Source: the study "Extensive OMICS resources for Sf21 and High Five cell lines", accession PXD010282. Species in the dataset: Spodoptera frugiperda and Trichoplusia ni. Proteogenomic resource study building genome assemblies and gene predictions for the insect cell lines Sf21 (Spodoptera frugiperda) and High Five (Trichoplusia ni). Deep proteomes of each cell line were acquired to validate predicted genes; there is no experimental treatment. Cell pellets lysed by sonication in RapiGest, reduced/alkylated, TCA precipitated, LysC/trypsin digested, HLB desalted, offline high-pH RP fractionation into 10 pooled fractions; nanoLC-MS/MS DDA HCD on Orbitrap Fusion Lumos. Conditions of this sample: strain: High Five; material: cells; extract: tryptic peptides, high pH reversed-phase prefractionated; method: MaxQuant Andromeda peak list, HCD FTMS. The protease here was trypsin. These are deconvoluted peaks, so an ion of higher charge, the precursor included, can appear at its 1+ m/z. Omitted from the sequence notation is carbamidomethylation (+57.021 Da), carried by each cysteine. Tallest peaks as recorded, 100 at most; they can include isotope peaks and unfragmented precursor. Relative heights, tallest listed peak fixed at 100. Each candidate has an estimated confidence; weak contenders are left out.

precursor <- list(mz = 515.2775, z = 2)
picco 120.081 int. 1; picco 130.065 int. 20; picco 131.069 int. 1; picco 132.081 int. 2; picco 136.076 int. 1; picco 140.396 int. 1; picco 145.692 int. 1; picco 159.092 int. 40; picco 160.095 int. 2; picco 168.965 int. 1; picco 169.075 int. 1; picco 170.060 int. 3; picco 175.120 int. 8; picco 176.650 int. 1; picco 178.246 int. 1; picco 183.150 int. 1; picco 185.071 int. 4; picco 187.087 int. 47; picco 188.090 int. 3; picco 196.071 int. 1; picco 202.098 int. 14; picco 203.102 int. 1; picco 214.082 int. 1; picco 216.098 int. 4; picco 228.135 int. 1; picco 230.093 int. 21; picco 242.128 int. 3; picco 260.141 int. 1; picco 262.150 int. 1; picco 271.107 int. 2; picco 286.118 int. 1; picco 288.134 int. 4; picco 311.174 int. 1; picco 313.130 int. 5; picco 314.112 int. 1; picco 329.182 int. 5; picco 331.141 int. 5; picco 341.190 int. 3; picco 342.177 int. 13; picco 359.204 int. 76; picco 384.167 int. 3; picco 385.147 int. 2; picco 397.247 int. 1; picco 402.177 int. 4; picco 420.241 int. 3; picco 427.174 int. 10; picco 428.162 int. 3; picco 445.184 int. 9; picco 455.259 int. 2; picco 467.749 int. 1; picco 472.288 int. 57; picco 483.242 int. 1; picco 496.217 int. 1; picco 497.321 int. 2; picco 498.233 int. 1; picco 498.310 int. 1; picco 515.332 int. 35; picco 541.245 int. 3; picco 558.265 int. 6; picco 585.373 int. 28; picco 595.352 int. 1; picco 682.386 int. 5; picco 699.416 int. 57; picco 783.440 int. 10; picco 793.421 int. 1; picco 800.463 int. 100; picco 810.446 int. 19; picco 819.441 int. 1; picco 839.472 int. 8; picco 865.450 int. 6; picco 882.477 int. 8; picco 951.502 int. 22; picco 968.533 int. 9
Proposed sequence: (carb)-WTNLLPSR (confidence 0.85) / something else (confidence 0.15)
Modifications: carbamylation on the N-terminus; Formula: C46H72N14O13; Monoisotopic mass: 1028.5403 Da; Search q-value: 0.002; Neutral mass: 1028.540 Da; Residues whose order the peaks leave open: none
Explained peaks:
Imm-W 159.092
Imm-W isotope 160.095
y1 175.120
a1 202.098
a1 isotope 203.102
int(TN) 216.098
y4-NH3++ 228.135
b1 230.093
y2 262.150
int(TNL-H2O) 311.174
b2-H2O 313.130
int(TNL) 329.182
b2 331.141
y3-H2O 341.190
y3-NH3 342.177
y3 359.204
b3-H2O 427.174
b3-NH3 428.162
b3 445.184
y4-NH3 455.259
y4 472.288
b4-NH3 541.245
b4 558.265
y5 585.373
y6-NH3 682.386
y6 699.416
y7-NH3 783.440
y7 800.463